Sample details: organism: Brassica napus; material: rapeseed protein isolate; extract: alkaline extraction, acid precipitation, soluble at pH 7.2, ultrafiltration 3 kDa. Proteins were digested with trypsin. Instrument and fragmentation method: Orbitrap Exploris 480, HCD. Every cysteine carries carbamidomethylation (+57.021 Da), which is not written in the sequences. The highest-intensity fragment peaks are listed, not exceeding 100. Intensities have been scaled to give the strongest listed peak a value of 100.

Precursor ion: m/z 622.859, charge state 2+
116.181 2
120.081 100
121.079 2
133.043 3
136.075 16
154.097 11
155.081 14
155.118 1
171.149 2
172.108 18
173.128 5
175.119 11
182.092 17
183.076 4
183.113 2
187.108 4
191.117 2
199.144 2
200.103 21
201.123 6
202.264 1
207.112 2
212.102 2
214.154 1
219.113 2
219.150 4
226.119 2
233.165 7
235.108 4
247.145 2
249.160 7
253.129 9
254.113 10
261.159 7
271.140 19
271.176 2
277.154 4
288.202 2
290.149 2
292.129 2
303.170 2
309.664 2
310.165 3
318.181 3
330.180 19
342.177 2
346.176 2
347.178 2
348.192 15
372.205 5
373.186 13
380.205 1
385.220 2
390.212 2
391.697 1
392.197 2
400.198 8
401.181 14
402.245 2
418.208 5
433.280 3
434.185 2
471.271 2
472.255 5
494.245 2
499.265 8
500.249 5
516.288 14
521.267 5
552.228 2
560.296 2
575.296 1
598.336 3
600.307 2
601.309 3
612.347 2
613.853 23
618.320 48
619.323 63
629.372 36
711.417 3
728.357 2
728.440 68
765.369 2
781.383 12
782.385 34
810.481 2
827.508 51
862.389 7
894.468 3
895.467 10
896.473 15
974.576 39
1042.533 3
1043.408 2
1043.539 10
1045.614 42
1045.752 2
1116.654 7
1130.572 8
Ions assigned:
120.08 → imm(F)
728.44 → y6
827.51 → y7
1045.61 → y9
974.58 → y8
629.37 → y5
613.85 → precursor-18^2+
200.10 → b2
271.14 → b3
172.11 → a2
182.09 → b2-18
401.18 → b4-17
516.29 → y4
175.12 → y1
254.11 → b3-17
253.13 → b3-18
499.27 → b5-18
400.20 → b4-18
1116.65 → y10
500.25 → b5-17
418.21 → b4
219.15 → int. FV-28
183.08 → b2-17
598.34 → b6-18
711.42 → b7-18
318.18 → int. AFV
171.15 → int. VV-28
219.11 → int. AF
199.14 → int. VV
612.35 → y5-17
191.12 → int. AF-28
288.20 → y2
290.15 → int. AAF
247.15 → int. FV
342.18 → int. INN
385.22 → y3-17
402.25 → y3
271.18 → y2-17
810.48 → y7-17
390.21 → a4
Call: QAAFVVINNLR (0.99)
PTMs: none; Intensity explained: 57%; Residues whose order the peaks leave open: none
Another precursor seems to contribute: LSFLYPSTTGR, 2+, precursor 621.33. Ions: b2 201.12, b3 348.19, y5 521.27, y6 618.32, y7 781.38, y8 894.47